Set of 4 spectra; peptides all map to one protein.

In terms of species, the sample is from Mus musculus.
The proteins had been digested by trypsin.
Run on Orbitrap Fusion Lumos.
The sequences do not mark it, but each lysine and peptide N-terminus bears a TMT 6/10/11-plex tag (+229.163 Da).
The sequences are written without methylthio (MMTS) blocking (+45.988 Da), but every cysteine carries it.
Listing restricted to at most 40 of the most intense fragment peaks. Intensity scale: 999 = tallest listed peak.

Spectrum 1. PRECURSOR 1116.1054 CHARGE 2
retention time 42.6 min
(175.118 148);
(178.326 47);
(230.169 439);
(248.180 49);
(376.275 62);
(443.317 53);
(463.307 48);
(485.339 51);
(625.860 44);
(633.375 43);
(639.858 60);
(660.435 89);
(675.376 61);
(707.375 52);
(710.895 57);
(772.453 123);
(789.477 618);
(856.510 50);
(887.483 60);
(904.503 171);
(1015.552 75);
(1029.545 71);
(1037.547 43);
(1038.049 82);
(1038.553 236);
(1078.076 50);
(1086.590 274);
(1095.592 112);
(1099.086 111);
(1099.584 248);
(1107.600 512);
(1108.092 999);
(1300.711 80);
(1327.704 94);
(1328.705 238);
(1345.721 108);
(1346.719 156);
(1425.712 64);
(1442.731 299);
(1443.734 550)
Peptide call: VRELENEVEN[Deamidated]EQKR, 99%
Identified fragments:
y(1)	175.12
intact tag	230.17
b(2)	485.34
y(3)	660.44
y(4)-NH3	772.45
y(4)	789.48
b(5)	856.51
y(5)-NH3	887.48
y(5)	904.50
b(7)	1099.58
precursor-NH3^2	1107.60
precursor-NH3^2 M+1	1108.09
b(9)	1327.70
b(10)-NH3	1425.71
b(10)	1442.73

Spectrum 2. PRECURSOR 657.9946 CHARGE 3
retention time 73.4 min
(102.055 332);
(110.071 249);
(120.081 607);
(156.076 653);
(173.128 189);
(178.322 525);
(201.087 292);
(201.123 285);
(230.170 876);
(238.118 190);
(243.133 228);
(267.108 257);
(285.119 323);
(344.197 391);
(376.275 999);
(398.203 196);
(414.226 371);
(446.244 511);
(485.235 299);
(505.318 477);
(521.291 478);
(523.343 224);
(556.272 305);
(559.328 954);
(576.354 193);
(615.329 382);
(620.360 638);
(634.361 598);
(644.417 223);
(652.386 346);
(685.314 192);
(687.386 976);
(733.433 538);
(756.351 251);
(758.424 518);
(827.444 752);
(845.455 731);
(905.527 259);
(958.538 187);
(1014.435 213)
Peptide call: SELQASLEEAEASLEH, 99%
Identified fragments:
immonium E	102.06
immonium H	110.07
y(1)	156.08
internal SL-CO	173.13
internal EA	201.09
internal SL	201.12
intact tag	230.17
internal EL	243.13
y(2)-H2O	267.11
y(2)	285.12
y(3)	398.20
b(2)	446.24
y(4)	485.24
y(5)	556.27
b(3)	559.33
y(6)	685.31
b(4)	687.39
y(7)	756.35
b(5)	758.42
b(6)-H2O	827.44
b(6)	845.46
b(7)	958.54
y(9)	1014.44

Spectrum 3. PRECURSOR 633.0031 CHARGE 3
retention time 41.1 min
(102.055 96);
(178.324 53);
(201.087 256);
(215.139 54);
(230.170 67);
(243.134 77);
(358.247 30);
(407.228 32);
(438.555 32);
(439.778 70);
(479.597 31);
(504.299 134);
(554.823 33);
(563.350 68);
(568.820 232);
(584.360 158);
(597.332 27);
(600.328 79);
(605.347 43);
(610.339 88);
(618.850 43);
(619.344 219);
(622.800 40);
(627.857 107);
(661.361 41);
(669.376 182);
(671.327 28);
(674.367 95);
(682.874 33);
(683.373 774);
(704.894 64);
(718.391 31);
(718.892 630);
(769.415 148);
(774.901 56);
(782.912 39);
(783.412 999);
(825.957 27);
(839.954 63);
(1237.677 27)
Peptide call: QKYEETQAELEA, 99%
Identified fragments:
immonium E	102.06
y(2)-H2O	201.09
internal EL-CO	215.14
intact tag	230.17
internal EL	243.13
b(2)^2	358.25
b(3)^2	439.78
b(4)^2	504.30
b(5)^2	568.82
b(6)-H2O^2	610.34
b(6)^2	619.34
b(7)-H2O^2	674.37
b(7)^2	683.37
b(8)^2	718.89
b(9)-NH3^2	774.90
b(9)^2	783.41
b(10)^2	839.95
b(6)	1237.68

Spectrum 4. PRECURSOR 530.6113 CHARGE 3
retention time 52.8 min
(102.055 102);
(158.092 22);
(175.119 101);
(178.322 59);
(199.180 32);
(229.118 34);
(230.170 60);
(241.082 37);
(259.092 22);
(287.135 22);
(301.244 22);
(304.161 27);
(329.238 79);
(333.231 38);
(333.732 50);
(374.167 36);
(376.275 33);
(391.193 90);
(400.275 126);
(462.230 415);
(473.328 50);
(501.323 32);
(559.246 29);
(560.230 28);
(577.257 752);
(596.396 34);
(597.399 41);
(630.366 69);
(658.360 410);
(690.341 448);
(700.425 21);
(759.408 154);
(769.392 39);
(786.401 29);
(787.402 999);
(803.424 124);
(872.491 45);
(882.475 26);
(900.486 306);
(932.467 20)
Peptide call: VAEQ[Deamidated]ELLDASER, 98%
Identified fragments:
immonium E	102.06
y(1)-NH3	158.09
y(1)	175.12
internal LD	229.12
intact tag	230.17
internal EQ[Deamidated]-H2O	241.08
internal EQ[Deamidated]	259.09
y(2)-NH3	287.14
a(1)	301.24
y(2)	304.16
b(1)	329.24
y(3)-NH3	374.17
y(3)	391.19
b(2)	400.28
y(4)	462.23
a(3)	501.32
y(5)-H2O	559.25
y(5)-NH3	560.23
y(5)	577.26
a(4)	630.37
b(4)	658.36
y(6)	690.34
a(5)	759.41
b(5)-H2O	769.39
y(7)-NH3	786.40
b(5)	787.40
y(7)	803.42
a(6)	872.49
b(6)-H2O	882.48
b(6)	900.49
y(8)	932.47

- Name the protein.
  Myosin-4 (Myh4, Q5SX39).